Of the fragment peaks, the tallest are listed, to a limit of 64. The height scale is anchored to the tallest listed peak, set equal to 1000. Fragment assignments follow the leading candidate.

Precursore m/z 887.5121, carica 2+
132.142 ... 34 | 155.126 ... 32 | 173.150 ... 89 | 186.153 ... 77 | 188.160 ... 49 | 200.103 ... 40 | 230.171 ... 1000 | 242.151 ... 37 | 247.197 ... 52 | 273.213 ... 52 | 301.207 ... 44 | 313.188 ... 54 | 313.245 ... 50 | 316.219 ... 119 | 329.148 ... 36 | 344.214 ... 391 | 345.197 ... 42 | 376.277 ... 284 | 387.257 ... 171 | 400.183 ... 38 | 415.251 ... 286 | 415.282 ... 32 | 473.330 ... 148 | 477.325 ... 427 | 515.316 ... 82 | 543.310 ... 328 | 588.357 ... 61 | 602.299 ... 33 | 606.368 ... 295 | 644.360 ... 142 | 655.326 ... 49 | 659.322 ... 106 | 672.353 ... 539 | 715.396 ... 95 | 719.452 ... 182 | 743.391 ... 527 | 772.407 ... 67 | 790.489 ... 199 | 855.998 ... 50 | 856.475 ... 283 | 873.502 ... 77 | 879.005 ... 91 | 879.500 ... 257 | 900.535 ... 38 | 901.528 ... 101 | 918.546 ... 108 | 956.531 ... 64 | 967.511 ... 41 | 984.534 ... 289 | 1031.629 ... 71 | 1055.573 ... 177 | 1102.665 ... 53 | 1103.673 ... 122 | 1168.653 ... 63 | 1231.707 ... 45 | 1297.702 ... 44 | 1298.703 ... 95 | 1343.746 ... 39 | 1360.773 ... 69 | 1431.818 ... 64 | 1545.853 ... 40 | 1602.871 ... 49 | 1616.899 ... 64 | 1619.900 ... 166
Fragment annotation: 200.103 = int AQ, 230.171 = whole tag, 242.151 = int LQ, 313.188 = int ALQ, 316.219 = a1, 329.148 = int AQE, 344.214 = b1, 376.277 = y1, 387.257 = a2, 400.183 = int AQEA, 415.251 = b2, 477.325 = y2, 515.316 = a3, 543.310 = b3, 588.357 = y3-18, 606.368 = y3, 644.360 = a4, 655.326 = b4-17, 672.353 = b4, 715.396 = a5, 719.452 = y4, 743.391 = b5, 790.489 = y5, 856.475 = b6, 879.005 = prec-17(2+), 900.535 = y6-18, 901.528 = y6-17, 918.546 = y6, 967.511 = b7-17, 984.534 = b7, 1031.629 = y7, 1055.573 = b8, 1102.665 = y8, 1168.653 = b9, 1231.707 = y9, 1297.702 = b10
Plausible peptides:
  [TMT6plex]-NAQEALQAIETK[TMT6plex]	0.99
Calculated monoisotopic mass: 1773.0038 Da
Intensity explained: 77%
Source protein: Exportin-T (XPOT, A0A8I3NIP3)
Location: 317-328
Precursor neutral mass: 1773.010 Da
Order not shown by the fragments: none

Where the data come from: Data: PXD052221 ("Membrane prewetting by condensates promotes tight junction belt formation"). Source species: Canis lupus familiaris. Conditions of this sample: strain: MDCK-II. Digestion enzyme: trypsin. Data acquired on Orbitrap Fusion Lumos.